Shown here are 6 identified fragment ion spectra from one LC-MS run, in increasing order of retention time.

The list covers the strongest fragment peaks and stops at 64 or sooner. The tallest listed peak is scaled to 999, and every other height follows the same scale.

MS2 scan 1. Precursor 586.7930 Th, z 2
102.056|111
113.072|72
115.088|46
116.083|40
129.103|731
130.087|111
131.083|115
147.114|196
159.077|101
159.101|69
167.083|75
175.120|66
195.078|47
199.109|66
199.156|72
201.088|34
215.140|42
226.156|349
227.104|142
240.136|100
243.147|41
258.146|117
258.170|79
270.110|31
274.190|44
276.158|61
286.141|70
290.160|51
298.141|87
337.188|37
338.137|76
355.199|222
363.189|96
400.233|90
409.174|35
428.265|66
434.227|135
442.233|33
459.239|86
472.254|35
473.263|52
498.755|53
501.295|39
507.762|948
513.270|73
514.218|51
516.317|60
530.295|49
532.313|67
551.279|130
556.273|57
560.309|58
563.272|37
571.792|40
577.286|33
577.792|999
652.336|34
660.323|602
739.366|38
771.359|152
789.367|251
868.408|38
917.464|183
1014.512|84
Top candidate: ASPKEPEASEK
Conf.: secure
Bond coverage: 10 of 10
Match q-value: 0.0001
Residues whose order the peaks leave open: none
Peak identities:
- 102.056: imm E
- 129.103: y(1)-H2O
- 130.087: y(1)-NH3
- 131.083: a(2)
- 147.114: y(1)
- 159.077: b(2)
- 199.109: internal-EP-CO
- 201.088: internal-EA
- 226.156: internal-PK
- 227.104: internal-EP
- 258.146: y(2)-H2O
- 276.158: y(2)
- 298.141: internal-PEA
- 337.188: internal-PKE-H2O
- 355.199: internal-PKE
- 363.189: y(3)
- 434.227: y(4)
- 442.233: internal-SPKE
- 459.239: y(8)++
- 498.755: y(9)-H2O++
- 507.762: y(9)++
- 513.270: b(5)
- 514.218: internal-PEASE
- 551.279: y(10)++
- 563.272: y(5)
- 577.792: precursor-H2O++
- 652.336: internal-PKEPEA
- 660.323: y(6)
- 739.366: b(7)
- 771.359: y(7)-H2O
- 789.367: y(7)
- 917.464: y(8)
- 1014.512: y(9)

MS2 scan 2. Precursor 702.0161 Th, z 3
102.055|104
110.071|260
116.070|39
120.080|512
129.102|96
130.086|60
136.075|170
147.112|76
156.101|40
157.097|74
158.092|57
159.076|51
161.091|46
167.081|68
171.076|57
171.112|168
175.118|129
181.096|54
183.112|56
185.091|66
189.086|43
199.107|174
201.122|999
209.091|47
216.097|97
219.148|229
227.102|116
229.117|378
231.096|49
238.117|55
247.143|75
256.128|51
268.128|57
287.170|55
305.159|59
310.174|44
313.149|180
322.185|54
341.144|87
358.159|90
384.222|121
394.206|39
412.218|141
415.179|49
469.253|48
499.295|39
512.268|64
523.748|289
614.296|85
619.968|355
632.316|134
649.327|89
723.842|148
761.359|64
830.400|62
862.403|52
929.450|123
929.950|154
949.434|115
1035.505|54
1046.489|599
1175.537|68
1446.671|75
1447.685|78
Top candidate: VFPTGGVPENASDAIHTTYK
Conf.: probable
Bond coverage: 8 of 19
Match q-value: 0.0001
Residues whose order the peaks leave open: V1-F2, P3-T4, G5-V7, P8-A11, S12-I15
Peak identities:
- 102.055: imm E
- 110.071: imm H
- 120.080: imm F
- 129.102: y(1)-H2O
- 130.086: y(1)-NH3
- 136.075: imm Y
- 147.112: y(1)
- 216.097: internal-TGG
- 219.148: a(2)
- 238.117: internal-PTG-H2O
- 247.143: b(2)
- 256.128: internal-PTG
- 310.174: y(2)
- 313.149: internal-PTGG
- 341.144: internal-PEN
- 412.218: internal-PTGGV
- 512.268: y(4)
- 619.968: y(18)+++
- 649.327: y(5)
- 723.842: y(13)++
- 830.400: y(16)++
- 929.450: y(18)++
- 929.950: y(18)++ isotope
- 1035.505: y(9)
- 1446.671: y(13)
- 1447.685: y(13) isotope
Likely co-fragmented peptide: DLEPSTEYFFR, 2+, precursor 702.33. Ions: y(1) 175.118, b(2) 229.117, y(2) 322.185, b(3) 358.159, y(3) 469.253, y(4) 632.316, y(5) 761.359, y(6) 862.403, y(7) 949.434, y(8) 1046.489, y(9) 1175.537

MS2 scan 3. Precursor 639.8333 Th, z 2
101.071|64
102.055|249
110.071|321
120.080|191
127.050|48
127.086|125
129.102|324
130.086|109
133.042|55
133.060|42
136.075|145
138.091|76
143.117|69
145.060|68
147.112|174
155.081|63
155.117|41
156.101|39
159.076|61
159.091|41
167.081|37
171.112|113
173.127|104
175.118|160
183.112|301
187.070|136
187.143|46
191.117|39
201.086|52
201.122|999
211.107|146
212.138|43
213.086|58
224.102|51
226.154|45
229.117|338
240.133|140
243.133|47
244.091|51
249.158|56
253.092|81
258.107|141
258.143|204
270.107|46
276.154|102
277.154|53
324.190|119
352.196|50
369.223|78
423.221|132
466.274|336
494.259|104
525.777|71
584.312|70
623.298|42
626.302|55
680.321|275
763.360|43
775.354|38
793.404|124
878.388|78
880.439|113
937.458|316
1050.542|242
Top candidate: EVLGSLGEAFEK
Conf.: secure
Bond coverage: 10 of 11
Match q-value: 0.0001
Residues whose order the peaks leave open: E1-V2
Peak identities:
- 102.055: a(1)
- 120.080: imm F
- 127.050: internal-GS-H2O
- 129.102: y(1)-H2O
- 130.086: y(1)-NH3
- 143.117: internal-LG-CO
- 145.060: internal-GS
- 147.112: y(1)
- 159.076: internal-GE-CO
- 171.112: internal-LG
- 187.070: internal-GE
- 201.086: internal-EA
- 201.122: a(2)
- 211.107: b(2)-H2O
- 229.117: b(2)
- 258.107: internal-GEA
- 258.143: y(2)-H2O
- 276.154: y(2)
- 324.190: b(3)-H2O
- 423.221: y(3)
- 494.259: y(4)
- 525.777: y(10)++
- 623.298: y(5)
- 680.321: y(6)
- 793.404: y(7)
- 880.439: y(8)
- 937.458: y(9)
- 1050.542: y(10)

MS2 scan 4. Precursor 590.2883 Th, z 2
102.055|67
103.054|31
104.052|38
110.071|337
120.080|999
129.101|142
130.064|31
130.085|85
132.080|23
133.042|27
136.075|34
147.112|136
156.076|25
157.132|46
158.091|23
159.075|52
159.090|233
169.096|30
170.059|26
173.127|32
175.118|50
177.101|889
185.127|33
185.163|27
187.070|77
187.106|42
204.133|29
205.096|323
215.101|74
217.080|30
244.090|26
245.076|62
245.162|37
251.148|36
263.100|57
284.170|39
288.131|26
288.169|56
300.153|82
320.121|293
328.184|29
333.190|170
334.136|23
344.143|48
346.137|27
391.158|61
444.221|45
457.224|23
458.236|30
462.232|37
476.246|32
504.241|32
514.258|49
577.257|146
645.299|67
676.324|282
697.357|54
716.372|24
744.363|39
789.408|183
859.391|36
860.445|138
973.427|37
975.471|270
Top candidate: GFDALVDEWK
Conf.: secure
Bond coverage: 8 of 9
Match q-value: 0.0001
Residues whose order the peaks leave open: G1-F2
Peak identities:
- 102.055: imm E
- 120.080: imm F
- 129.101: y(1)-H2O
- 130.085: y(1)-NH3
- 147.112: y(1)
- 157.132: internal-AL-CO
- 159.075: internal-DA-CO
- 159.090: imm W
- 177.101: a(2)
- 185.127: internal-AL
- 187.070: internal-DA
- 187.106: internal-VD-CO
- 205.096: b(2)
- 215.101: internal-VD
- 217.080: internal-DE-CO
- 245.076: internal-DE
- 263.100: internal-FD
- 300.153: internal-DAL
- 320.121: b(3)
- 328.184: internal-LVD
- 333.190: y(2)
- 334.136: internal-FDA
- 344.143: internal-VDE
- 391.158: b(4)
- 444.221: y(3)-H2O
- 457.224: internal-LVDE
- 462.232: y(3)
- 476.246: a(5)
- 504.241: b(5)
- 577.257: y(4)
- 676.324: y(5)
- 789.408: y(6)
- 860.445: y(7)
- 975.471: y(8)

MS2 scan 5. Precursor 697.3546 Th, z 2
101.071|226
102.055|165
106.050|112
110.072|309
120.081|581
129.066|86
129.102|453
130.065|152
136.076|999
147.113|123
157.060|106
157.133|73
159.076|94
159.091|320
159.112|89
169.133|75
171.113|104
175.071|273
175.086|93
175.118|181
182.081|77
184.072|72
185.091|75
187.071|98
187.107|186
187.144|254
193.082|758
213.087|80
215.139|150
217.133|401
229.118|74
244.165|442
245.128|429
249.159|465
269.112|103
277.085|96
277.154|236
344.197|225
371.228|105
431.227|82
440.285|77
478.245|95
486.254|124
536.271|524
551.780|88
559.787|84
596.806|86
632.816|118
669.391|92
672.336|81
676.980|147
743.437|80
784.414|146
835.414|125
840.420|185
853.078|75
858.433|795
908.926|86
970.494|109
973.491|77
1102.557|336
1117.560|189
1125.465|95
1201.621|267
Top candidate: KEIDWSVPFVSS
Conf.: secure
Bond coverage: 8 of 11
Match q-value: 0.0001
Residues whose order the peaks leave open: K1-I3, S6-V7
Peak identities:
- 102.055: imm E
- 106.050: y(1)
- 120.081: imm F
- 159.091: imm W
- 175.071: y(2)-H2O
- 193.082: y(2)
- 344.197: internal-VPF
- 371.228: b(3)
- 431.227: internal-SVPF
- 478.245: b(8)++
- 486.254: b(4)
- 536.271: y(5)
- 551.780: b(9)++
- 672.336: b(5)
- 840.420: b(7)-H2O
- 858.433: b(7)
- 1102.557: b(9)
- 1201.621: b(10)

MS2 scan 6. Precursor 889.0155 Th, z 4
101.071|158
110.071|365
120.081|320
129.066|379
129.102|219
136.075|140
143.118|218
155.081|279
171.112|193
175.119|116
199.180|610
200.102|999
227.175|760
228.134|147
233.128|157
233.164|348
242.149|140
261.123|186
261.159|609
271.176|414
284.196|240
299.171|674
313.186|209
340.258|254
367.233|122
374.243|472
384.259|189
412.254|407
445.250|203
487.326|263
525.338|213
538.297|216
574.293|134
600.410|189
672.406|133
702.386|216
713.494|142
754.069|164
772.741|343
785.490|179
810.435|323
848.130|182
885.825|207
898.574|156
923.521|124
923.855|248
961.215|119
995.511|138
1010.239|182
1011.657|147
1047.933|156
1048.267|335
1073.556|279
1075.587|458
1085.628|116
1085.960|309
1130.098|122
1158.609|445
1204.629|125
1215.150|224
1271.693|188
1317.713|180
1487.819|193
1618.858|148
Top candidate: GAAVILFLLILIGLGVAYHMGILEPYIKEAQAR
Conf.: secure
Bond coverage: 23 of 32
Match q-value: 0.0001
Residues whose order the peaks leave open: G1-A2, G15-V16, A17-H19, G21-I22, P25-I27, A30-A32
Peak identities:
- 101.071: a(2)
- 110.071: imm H
- 120.081: imm F
- 129.066: b(2)
- 136.075: imm Y
- 143.118: internal-AV-CO
- 171.112: internal-AV
- 175.119: y(1)
- 199.180: internal-IL-CO
- 200.102: b(3)
- 227.175: internal-IL
- 228.134: internal-GLG
- 233.128: internal-PY-CO
- 233.164: internal-LF-CO
- 242.149: internal-AAV
- 261.123: internal-PY
- 261.159: internal-LF
- 271.176: a(4)
- 284.196: internal-AVI
- 299.171: b(4)
- 340.258: internal-LLI
- 374.243: internal-ILF
- 384.259: a(5)
- 412.254: b(5)
- 445.250: y(4)
- 487.326: internal-ILFL
- 525.338: b(6)
- 538.297: y(9)++
- 574.293: y(5)
- 672.406: b(7)
- 702.386: y(6)
- 772.741: y(21)+++
- 785.490: b(8)
- 810.435: y(22)+++
- 848.130: y(23)+++
- 885.825: y(24)+++
- 898.574: b(9)
- 923.521: y(25)+++
- 923.855: y(25)+++ isotope
- 961.215: y(26)+++
- 995.511: y(17)++
- 1010.239: y(27)+++
- 1011.657: b(10)
- 1047.933: y(28)+++
- 1048.267: y(28)+++ isotope
- 1073.556: y(19)++
- 1075.587: y(9)
- 1085.628: y(29)+++
- 1085.960: y(29)+++ isotope
- 1130.098: y(20)++
- 1158.609: y(21)++
- 1204.629: y(10)
- 1215.150: y(22)++
- 1271.693: y(23)++
- 1317.713: y(11)
- 1487.819: y(13)
- 1618.858: y(14)

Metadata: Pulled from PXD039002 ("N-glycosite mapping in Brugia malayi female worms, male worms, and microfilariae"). Source species: Brugia malayi. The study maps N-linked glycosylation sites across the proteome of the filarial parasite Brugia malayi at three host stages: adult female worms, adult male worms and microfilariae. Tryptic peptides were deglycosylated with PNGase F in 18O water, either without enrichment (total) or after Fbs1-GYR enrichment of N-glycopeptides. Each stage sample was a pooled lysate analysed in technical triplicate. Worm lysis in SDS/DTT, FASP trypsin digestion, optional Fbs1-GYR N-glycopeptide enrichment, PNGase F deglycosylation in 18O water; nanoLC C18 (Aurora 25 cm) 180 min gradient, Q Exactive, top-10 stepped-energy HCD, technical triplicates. Conditions of this sample: material: whole worms; time: adult male; treatment: PNGase F deglycosylation in 18O water; extract: total tryptic peptides (no enrichment). For digestion, trypsin was used. Instrument | Q Exactive.